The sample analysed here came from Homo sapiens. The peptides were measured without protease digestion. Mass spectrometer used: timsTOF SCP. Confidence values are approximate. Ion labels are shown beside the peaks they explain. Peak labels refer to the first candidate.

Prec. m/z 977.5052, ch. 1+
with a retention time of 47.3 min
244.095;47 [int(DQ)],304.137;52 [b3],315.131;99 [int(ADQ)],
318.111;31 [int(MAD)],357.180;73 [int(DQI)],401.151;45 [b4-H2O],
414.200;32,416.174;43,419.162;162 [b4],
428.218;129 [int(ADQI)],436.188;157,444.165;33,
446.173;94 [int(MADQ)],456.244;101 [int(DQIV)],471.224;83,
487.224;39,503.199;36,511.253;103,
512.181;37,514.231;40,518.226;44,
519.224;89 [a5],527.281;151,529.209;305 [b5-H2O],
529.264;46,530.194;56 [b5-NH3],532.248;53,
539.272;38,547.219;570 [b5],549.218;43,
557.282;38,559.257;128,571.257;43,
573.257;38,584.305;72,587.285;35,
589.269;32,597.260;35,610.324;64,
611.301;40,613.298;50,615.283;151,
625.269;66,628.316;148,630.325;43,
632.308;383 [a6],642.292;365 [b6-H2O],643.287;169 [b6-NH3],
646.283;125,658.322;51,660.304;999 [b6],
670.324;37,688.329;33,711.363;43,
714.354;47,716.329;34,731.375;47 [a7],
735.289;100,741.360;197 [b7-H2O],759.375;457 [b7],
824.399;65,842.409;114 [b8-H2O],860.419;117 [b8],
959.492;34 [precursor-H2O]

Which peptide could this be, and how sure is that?
1. TMADQIVTV (almost certain, 99%)

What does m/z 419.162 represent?
At m/z 419.162: b4, corresponding to the first 4 residues (TMAD), charge 1+.